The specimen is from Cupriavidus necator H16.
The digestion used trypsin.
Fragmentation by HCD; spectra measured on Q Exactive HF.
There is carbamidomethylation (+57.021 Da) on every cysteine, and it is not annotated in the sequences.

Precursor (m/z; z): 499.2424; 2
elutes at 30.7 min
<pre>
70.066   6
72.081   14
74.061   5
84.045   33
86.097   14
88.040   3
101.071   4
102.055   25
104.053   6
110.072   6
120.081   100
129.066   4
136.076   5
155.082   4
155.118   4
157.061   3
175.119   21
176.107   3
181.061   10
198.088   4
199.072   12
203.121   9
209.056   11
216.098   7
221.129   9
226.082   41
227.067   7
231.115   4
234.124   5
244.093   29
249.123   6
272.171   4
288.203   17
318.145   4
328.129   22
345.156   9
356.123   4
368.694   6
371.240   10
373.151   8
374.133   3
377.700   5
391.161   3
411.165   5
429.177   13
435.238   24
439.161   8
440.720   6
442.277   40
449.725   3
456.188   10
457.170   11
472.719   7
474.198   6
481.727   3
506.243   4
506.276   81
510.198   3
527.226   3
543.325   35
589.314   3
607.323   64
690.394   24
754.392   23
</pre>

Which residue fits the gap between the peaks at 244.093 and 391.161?
The gap amounts to 147.068; the matching residue is phenylalanine (F) at residue mass 147.068.

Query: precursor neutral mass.
Result 996.470 Da; calc: (m/z − 1.00728) × 2.

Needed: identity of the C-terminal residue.
Arginine, symbol R.

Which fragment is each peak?
120.081 (immonium F); 506.276 (y4); 607.323 (y5); 226.082 (b2-H2O); 442.277 (y4-CH4SO); 543.325 (y5-CH4SO); 84.045 (immonium E-H2O); 244.093 (b2); 102.055 (a1); 690.394 (y6-CH4SO); 435.238 (y3); 754.392 (y6); 175.119 (y1); 288.203 (y2); 86.097 (immonium L/I); 371.240 (y3-CH4SO); 221.129 (int FT-CO); 373.151 (b3-H2O); 227.067 (b2-NH3); 216.098 (a2); 474.198 (b4-H2O); 249.123 (int FT); 104.053 (immonium M); 368.694 (y6-H2O++); 74.061 (immonium T); 377.700 (y6++); 231.115 (int FT-H2O); 391.161 (b3); 589.314 (y5-H2O); 374.133 (b3-NH3)

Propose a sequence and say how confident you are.
ENFTAM[Oxidation]LR
Match confidence: 0.99
Lower-ranked matches: -

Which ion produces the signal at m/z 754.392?
m/z 754.392 is labelled y6, which refers to the last 6 residues (FTAMLR), charge 1+.

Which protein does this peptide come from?
Malate dehydrogenase (mdh, Q0K8F5), residues 151 to 158.

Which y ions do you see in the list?
y1, y2, y3, y4, y5 and y6.